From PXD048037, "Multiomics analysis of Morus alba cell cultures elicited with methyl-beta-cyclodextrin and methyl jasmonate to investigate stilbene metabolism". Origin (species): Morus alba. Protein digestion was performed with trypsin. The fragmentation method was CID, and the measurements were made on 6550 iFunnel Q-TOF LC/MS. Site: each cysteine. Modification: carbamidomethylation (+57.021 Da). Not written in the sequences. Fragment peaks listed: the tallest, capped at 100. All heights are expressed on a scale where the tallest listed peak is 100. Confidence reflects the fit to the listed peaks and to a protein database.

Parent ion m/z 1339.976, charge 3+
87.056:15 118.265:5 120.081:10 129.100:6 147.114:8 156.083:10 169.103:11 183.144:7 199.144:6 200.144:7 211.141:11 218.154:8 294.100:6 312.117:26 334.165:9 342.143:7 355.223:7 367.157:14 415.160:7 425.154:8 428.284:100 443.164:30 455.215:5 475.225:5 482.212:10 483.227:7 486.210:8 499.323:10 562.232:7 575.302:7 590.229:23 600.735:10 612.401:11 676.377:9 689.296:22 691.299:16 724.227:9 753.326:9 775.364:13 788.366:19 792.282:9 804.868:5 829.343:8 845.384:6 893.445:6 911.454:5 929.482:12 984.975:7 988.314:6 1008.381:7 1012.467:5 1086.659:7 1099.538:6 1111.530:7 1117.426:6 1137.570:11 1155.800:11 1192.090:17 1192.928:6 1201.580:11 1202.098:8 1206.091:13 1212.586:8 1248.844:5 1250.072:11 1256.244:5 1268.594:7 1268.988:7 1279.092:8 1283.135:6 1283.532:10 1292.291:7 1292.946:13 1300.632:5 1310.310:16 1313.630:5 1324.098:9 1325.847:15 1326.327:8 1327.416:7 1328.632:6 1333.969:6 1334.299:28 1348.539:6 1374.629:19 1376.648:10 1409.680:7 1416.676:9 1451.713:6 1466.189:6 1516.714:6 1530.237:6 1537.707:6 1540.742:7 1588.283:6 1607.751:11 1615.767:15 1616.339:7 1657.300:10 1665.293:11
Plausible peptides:
1. (+27.99)-DAPMFVVGVNEHEYKPELDIVSNASCTTNCLAPLAK (40%)
Identified fragments: y4 = 428.284, b4 = 443.164, precursor-NH3+++ = 1334.299, b3 = 312.117, b5 = 590.229, b6 = 689.296, b7 = 788.366, Imm-N = 87.056, y29++ = 1615.767, b21++ = 1206.091, y6 = 612.401, y30++ = 1665.293, y21++ = 1137.570, y15 = 1607.751, Imm-F = 120.081, b25-H2O++ = 1376.648, y5 = 499.323, y1 = 147.114, y2 = 218.154, b4-H2O = 425.154, a5 = 562.232, y35+++ = 1292.291, b8 = 845.384, precursor-H2O+++ = 1333.969, y27++ = 1537.707, y23++ = 1283.135, internal PELD = 455.215